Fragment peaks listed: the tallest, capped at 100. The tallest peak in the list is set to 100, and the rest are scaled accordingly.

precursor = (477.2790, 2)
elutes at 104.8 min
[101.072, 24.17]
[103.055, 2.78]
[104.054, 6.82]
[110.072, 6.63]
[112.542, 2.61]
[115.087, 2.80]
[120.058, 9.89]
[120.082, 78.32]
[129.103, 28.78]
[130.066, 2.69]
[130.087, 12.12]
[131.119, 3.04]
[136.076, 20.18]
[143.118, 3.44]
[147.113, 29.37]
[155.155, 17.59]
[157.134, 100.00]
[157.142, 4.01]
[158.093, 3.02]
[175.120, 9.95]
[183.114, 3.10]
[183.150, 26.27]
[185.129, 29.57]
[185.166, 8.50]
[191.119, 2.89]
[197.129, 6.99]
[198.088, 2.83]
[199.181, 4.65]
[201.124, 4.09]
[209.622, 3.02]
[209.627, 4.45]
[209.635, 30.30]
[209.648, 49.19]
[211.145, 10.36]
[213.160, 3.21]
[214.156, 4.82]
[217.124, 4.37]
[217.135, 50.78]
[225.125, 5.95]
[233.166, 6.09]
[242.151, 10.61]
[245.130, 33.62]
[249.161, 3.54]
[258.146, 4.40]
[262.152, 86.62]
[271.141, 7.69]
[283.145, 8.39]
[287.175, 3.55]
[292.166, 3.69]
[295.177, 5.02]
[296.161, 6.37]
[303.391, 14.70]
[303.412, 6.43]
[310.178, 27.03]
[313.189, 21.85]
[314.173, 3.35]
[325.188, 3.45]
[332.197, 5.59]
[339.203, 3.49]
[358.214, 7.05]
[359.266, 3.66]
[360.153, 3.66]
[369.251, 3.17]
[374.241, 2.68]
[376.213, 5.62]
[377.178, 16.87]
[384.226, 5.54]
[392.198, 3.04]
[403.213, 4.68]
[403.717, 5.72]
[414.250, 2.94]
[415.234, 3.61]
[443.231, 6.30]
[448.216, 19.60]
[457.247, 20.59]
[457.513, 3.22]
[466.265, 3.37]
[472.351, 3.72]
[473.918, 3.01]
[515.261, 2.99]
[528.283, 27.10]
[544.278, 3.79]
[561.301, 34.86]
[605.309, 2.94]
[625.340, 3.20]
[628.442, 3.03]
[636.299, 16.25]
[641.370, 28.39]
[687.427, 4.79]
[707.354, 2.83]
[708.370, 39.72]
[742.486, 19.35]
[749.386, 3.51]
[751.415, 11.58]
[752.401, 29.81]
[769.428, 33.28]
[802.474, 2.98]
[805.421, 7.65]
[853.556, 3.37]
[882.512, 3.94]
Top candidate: ALQLAFYK, near certain, 99%
Formula: C47H72N10O11 | Calculated mass: 952.5382 Da | Mass error: +5.5 ppm | Matched intensity: 41% | Cleavages seen: 7 of 7 | Termini: one end was not made by the enzyme
Ions assigned:
- imm. Q, 101.07
- imm. F, 120.08
- y1-H2O+, 129.10
- y1-NH3+, 130.09
- imm. Y, 136.08
- y1+, 147.11
- a2+, 157.13
- b2+, 185.13
- y2-H2O+, 292.17
- b3-H2O+, 295.18
- b3-NH3+, 296.16
- y2+, 310.18
- b3+, 313.19
- int. LAF, 332.20
- y3+, 457.25
- y4+, 528.28
- y5+, 641.37
- y6-NH3+, 752.40
- y6+, 769.43
- y7+, 882.51

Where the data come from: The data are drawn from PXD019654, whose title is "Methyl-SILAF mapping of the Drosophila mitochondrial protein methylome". Species of origin: Drosophila melanogaster. Peptides were produced with trypsin as the protease. How were the ions fragmented? By HCD.